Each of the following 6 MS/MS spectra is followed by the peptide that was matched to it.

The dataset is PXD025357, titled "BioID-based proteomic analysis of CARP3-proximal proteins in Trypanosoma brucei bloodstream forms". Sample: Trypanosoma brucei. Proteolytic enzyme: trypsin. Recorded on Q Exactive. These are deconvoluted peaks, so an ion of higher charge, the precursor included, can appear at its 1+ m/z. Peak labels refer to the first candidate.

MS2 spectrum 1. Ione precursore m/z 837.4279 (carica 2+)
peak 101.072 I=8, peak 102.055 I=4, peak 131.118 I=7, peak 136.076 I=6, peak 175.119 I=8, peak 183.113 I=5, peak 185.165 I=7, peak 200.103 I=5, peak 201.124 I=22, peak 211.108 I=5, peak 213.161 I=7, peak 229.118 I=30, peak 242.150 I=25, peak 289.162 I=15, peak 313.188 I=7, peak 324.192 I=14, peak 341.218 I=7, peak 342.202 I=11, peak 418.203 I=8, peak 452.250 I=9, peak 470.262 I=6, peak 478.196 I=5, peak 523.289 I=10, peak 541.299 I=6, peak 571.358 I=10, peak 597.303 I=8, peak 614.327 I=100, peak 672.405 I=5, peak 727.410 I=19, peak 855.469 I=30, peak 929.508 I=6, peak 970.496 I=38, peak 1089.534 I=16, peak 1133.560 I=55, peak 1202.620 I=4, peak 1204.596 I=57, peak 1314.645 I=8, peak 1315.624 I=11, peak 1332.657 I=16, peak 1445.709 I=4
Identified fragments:
m/z 101.072: Imm-Q
m/z 102.055: a1
m/z 136.076: Imm-Y
m/z 175.119: y1
m/z 185.165: VL-28 internal
m/z 200.103: QA internal
m/z 201.124: a2
m/z 211.108: b2-18
m/z 213.161: VL internal
m/z 229.118: b2
m/z 242.150: LQ internal
m/z 289.162: y2
m/z 313.188: LQA internal
m/z 324.192: b3-18
m/z 341.218: VLQ internal
m/z 342.202: b3
m/z 418.203: y3
m/z 452.250: b4-18
m/z 470.262: b4
m/z 478.196: QAYD internal
m/z 523.289: b5-18
m/z 541.299: b5
m/z 597.303: y5-17
m/z 614.327: y5
m/z 727.410: y6
m/z 855.469: y7
m/z 970.496: y8
m/z 1133.560: y9
m/z 1204.596: y10
m/z 1314.645: y11-18
m/z 1315.624: y11-17
m/z 1332.657: y11
Interpretation: EVLQAYDQLPVENR
Probability correct: 0.99
Alternative assignments: none

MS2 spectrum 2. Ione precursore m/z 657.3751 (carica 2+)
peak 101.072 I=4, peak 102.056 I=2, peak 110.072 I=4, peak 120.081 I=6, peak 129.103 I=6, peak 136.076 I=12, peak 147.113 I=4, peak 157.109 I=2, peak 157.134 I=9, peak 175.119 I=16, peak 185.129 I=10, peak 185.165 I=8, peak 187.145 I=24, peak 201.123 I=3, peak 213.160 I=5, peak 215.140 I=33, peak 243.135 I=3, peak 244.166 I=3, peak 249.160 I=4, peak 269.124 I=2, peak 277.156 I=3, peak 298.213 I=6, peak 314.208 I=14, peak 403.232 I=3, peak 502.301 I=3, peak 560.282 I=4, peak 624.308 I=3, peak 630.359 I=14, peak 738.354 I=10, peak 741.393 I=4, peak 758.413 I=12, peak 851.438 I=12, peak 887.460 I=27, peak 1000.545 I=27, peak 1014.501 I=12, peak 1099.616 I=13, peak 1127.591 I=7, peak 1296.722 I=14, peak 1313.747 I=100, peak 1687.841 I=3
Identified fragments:
m/z 101.072: Imm-Q
m/z 102.056: Imm-E
m/z 157.109: y1-18
m/z 175.119: y1
m/z 185.165: LV-28 internal
m/z 187.145: a2
m/z 213.160: LV internal
m/z 215.140: b2
m/z 243.135: IE internal
m/z 314.208: b3
m/z 403.232: y3
m/z 502.301: y4
m/z 630.359: y6
m/z 741.393: y7-17
m/z 758.413: y7
m/z 887.460: y8
m/z 1000.545: y9
m/z 1099.616: y10
m/z 1313.747: parent
Interpretation: TLVIEQGAVLDR
Probability correct: 0.99
Alternative assignments: none

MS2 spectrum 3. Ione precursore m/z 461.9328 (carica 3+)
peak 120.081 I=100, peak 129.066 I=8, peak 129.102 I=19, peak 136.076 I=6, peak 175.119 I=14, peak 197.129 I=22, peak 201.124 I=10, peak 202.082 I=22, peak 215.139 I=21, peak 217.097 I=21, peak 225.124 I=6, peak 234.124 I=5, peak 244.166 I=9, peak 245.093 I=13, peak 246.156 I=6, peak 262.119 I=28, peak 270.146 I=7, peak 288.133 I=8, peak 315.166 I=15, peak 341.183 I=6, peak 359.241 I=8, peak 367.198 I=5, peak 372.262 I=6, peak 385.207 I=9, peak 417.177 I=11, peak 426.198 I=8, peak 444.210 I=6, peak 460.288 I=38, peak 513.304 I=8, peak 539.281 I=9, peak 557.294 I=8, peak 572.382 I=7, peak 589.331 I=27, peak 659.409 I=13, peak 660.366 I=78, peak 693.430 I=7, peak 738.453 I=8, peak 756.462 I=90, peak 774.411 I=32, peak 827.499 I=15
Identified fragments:
m/z 129.102: y1-18
m/z 215.139: a2
m/z 225.124: b2-18
m/z 244.166: y2
m/z 315.166: ISN internal
m/z 372.262: y3
m/z 385.207: PSSI internal
m/z 426.198: b4-18
m/z 444.210: b4
m/z 513.304: PSSIK internal
m/z 539.281: b5-18
m/z 557.294: b5
m/z 572.382: y5
m/z 659.409: y6
m/z 738.453: y7-18
m/z 756.462: y7
m/z 827.499: y8
Interpretation: EISNLAPSSIKPK
Probability correct: 0.99
Alternative assignments: none

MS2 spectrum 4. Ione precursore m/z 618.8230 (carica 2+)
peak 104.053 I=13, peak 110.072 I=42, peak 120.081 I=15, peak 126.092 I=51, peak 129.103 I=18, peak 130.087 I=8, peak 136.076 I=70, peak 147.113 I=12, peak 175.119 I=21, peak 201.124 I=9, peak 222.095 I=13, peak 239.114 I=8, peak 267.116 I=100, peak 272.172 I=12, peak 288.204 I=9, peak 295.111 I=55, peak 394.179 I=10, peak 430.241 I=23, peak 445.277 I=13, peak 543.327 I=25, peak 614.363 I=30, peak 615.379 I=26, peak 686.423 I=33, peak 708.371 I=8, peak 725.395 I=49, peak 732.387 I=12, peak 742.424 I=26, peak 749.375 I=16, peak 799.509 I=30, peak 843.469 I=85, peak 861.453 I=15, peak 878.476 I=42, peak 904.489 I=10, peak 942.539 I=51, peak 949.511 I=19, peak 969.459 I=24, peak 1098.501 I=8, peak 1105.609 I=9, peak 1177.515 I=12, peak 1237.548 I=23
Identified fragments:
m/z 104.053: Imm-M
m/z 136.076: Imm-Y
m/z 175.119: y1
m/z 201.124: VT internal
m/z 267.116: a2
m/z 272.172: y2
m/z 295.111: b2
m/z 394.179: b3
m/z 430.241: y4
m/z 543.327: y5
m/z 614.363: y6
m/z 725.395: y7-17
m/z 742.424: y7
m/z 843.469: y8
m/z 942.539: y9
m/z 1105.609: y10
Interpretation: MYVTQAIGTPR
Probability correct: 0.99
Alternative assignments: none

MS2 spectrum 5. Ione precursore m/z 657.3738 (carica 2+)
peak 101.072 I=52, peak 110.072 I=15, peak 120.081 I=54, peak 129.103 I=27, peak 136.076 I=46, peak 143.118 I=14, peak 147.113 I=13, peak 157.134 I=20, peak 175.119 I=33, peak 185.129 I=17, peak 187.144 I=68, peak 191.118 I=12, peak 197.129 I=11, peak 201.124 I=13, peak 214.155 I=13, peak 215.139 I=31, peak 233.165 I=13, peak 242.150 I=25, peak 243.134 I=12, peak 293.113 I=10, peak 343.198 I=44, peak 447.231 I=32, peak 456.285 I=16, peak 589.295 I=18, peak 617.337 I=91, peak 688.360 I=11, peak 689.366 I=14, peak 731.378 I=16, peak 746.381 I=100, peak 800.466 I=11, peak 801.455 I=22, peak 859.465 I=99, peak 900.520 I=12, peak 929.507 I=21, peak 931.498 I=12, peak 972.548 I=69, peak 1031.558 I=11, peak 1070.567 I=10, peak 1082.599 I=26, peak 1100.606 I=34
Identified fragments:
m/z 101.072: Imm-Q
m/z 175.119: y1
m/z 201.124: b2
m/z 800.466: y7
m/z 929.507: y8
Interpretation: ISALEAQLAEIR
Probability correct: 0.90
Alternative assignments: none

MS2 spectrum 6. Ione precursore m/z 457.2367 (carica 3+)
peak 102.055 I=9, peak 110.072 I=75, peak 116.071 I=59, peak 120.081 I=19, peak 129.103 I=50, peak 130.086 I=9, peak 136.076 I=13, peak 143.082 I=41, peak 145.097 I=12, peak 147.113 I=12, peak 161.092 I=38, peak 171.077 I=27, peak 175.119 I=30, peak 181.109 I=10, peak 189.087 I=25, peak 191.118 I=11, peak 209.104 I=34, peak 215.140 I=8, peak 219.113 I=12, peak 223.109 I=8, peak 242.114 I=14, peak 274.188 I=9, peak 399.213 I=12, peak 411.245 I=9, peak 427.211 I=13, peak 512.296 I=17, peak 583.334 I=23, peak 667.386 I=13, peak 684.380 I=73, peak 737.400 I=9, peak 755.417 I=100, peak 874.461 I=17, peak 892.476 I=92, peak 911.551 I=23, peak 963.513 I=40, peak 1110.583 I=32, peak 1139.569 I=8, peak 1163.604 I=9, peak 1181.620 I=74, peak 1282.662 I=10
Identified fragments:
m/z 110.072: Imm-H
m/z 120.081: Imm-F
m/z 161.092: a2
m/z 171.077: b2-18
m/z 175.119: y1
m/z 181.109: AH-28 internal
m/z 189.087: b2
m/z 191.118: AF-28 internal
m/z 209.104: AH internal
m/z 219.113: AF internal
m/z 242.114: b3-18
m/z 274.188: y2
m/z 411.245: y3
m/z 427.211: AFAH internal
m/z 512.296: y4
m/z 583.334: y5
m/z 684.380: y6
m/z 737.400: y7-18
m/z 755.417: y7
m/z 874.461: y8-18
m/z 892.476: y8
m/z 963.513: y9
m/z 1110.583: y10
m/z 1163.604: y11-18
m/z 1181.620: y11
m/z 1282.662: y12
Interpretation: STAFAHATATHVR
Probability correct: 0.99
Alternative assignments: none